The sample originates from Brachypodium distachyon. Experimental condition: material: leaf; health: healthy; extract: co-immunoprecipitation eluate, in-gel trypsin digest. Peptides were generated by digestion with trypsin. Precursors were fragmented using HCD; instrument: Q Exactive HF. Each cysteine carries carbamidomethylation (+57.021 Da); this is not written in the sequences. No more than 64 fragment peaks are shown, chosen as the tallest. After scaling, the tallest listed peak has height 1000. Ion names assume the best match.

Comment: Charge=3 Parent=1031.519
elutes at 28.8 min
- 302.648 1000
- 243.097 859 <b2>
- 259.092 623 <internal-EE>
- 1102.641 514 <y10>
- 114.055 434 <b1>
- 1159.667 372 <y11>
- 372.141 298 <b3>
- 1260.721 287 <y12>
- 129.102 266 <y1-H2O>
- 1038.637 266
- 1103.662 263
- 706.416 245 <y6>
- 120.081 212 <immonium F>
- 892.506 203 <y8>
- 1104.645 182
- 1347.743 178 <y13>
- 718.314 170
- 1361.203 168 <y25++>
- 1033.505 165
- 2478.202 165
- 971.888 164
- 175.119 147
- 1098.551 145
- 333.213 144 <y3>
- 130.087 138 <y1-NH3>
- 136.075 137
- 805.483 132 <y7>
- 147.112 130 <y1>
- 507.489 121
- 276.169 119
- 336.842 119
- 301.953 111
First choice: [Acetyl]-AEEPATQGKKEEEEFSTGPLSVLM[Oxidation]LSVK
Conf.: 0.90
Mods: acetylation on the N-terminus and oxidation on M24 | Formula: C134H218N32O49S | From protein: Small nuclear ribonucleoprotein Sm D2 (LOC100831115, I1HVJ4) | Protein's organism: Brachypodium distachyon | Order not fixed by the main ion series: P4-F15, P19-L20, L23-L25, S26-V27